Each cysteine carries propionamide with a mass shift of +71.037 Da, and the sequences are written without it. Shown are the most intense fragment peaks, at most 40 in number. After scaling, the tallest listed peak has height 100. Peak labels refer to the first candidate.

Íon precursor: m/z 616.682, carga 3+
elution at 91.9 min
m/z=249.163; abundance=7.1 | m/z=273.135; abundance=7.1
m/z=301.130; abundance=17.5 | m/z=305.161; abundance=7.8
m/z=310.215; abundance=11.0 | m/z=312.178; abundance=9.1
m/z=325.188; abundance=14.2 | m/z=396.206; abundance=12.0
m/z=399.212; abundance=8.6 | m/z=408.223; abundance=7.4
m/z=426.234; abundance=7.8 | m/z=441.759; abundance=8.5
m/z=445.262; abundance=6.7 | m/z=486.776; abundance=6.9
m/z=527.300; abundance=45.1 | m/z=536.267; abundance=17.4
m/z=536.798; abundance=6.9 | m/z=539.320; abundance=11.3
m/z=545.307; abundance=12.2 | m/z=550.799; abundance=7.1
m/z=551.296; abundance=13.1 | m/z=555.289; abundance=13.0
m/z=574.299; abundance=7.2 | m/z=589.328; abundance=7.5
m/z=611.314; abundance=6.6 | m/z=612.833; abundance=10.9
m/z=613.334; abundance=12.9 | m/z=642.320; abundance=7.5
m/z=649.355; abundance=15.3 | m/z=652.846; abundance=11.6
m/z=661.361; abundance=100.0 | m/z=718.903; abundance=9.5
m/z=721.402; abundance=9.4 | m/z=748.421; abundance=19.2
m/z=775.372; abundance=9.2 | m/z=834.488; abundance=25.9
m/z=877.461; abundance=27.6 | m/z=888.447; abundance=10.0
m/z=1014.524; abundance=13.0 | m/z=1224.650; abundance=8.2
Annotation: 661.36 is y11 2+, 527.30 is b4, 877.46 is y7, 834.49 is b7, 748.42 is y6, 301.13 is b2, 536.27 is y4, 649.36 is y5, 1014.52 is y8, 613.33 is y10 2+ isotope, 396.21 is b3-H2O, 652.85 is y11-NH3 2+, 612.83 is y10 2+, 721.40 is b6, 312.18 is y2, 399.21 is y3, 1224.65 is y10, 574.30 is int(PPIHE), 273.14 is a2, 550.80 is b9 2+
Putative peptide: HYLLPPIHEVIHSHR
Match confidence: 90%
Molecular formula: C86H130N26O20 | Calculated monoisotopic mass: 1846.9955 Da | Explained intensity: 68% | Bonds covered: 11 of 14 | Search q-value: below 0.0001 | Protein: Hyaluronan and proteoglycan link protein 2 (HAPLN2, Q9GZV7) | Protein positions: 35-49 | Protein's organism: Homo sapiens | Observed mass: 1847.024 Da | Peptide ends: one end was not made by the enzyme

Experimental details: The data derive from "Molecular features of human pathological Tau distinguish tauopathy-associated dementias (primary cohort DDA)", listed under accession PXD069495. In terms of species, the sample is from Homo sapiens. Sample conditions: material: cerebral cortex; clinical group: Alzheimer disease; extract: sarkosyl-insoluble fraction. The protease here was trypsin. Data acquired on timsTOF Pro.